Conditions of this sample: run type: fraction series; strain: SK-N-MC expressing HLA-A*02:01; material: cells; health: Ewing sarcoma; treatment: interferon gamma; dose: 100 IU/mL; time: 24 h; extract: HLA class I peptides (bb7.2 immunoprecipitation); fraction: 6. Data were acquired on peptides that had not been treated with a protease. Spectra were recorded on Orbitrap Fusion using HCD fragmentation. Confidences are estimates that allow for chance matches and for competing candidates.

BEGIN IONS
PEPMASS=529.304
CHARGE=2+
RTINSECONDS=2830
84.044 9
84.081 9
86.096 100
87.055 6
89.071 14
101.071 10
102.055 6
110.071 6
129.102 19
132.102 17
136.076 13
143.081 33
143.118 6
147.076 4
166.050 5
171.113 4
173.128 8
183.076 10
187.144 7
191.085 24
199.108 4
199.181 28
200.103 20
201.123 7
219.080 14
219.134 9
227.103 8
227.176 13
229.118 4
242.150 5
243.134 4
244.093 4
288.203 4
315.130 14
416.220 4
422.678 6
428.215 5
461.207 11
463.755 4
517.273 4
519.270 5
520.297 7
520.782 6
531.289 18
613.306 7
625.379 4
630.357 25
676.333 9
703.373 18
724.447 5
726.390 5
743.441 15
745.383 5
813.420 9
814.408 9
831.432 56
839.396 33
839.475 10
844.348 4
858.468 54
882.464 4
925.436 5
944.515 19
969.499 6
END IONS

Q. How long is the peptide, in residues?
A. The peptide has 9 residues.

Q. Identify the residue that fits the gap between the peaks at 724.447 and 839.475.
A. The observed gap, 115.028, agrees with the residue mass of aspartate (D), 115.027.

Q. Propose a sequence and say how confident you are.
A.
1. ILQNRVDSL (confidence 0.99)

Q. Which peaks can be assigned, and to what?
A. 84.044 [Q-NH3 immonium]; 86.096 [L/I immonium]; 87.055 [N immonium]; 101.071 [Q immonium]; 132.102 [y1]; 199.181 [a2]; 201.123 [y2-H2O]; 219.134 [y2]; 227.176 [b2]; 416.220 [y7++]; 463.755 [b8++]; 520.297 [prec-H2O++]; 625.379 [b5]; 703.373 [y6]; 724.447 [b6]; 813.420 [y7-H2O]; 814.408 [y7-NH3]; 831.432 [y7]; 839.475 [b7]; 944.515 [y8]

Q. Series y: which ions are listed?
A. y1, y2, y6, y7 and y8.

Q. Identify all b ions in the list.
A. b2, b5, b6, b7 and b8.

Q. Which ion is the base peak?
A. Ion: L/I immonium. m/z: 86.096. Corresponds to the immonium ion of leucine or isoleucine.

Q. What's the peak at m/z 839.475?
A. mz=839.475; ion=b7; description=the first 7 residues (ILQNRVD), charge 1+